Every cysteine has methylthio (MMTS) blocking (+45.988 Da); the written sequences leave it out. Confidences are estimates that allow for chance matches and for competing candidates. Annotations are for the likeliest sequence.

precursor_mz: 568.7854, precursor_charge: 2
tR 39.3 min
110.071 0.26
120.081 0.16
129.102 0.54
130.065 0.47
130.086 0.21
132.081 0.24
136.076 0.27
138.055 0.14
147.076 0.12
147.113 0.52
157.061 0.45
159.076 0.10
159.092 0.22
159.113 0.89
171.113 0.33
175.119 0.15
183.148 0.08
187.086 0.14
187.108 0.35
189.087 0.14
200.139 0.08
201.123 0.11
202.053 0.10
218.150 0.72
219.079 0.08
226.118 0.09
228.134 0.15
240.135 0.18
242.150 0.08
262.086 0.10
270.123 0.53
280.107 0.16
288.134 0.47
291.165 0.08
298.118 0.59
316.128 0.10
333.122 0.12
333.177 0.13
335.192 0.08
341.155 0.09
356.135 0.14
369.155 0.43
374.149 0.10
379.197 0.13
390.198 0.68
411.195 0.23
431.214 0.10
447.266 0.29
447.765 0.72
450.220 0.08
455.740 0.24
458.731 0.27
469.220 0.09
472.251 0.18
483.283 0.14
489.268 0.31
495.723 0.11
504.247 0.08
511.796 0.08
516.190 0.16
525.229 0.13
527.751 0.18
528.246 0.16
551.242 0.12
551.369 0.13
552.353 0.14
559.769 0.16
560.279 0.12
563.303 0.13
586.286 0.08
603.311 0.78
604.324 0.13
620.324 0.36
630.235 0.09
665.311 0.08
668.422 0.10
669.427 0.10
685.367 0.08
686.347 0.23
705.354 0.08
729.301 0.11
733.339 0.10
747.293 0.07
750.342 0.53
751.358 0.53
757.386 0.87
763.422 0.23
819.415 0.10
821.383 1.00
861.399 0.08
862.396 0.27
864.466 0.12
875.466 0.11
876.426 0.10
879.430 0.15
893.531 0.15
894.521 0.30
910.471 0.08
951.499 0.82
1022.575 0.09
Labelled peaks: y1-H2O 129.10 | y1-NH3 130.09 | y1 147.11 | b2 159.08 | b3-H2O 240.14 | y3 335.19 | y8-H2O++ 431.21 | y4 450.22 | y5 563.30 | y6 620.32 | y7 751.36 | y8-NH3 862.40 | y8 879.43
Suggested sequence: GTVQMGLDTSK (0.90)
Modified residues: none | Intensity explained: 14% | Backbone bonds with an ion: 8 of 10 | Protein match: Perilipin 4 (Plin4, M0R7S5) | Residues the ladder does not order: G1-T2, T9-S10

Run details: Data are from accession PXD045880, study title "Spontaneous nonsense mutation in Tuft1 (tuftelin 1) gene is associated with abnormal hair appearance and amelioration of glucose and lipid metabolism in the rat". Biological source: Rattus norvegicus. The sample: strain: BXH6 recombinant inbred; material: liver; genotype: Tuft1 nonsense mutant. Enzymatic digestion was performed using trypsin. Measured on Orbitrap Exploris 480 (HCD).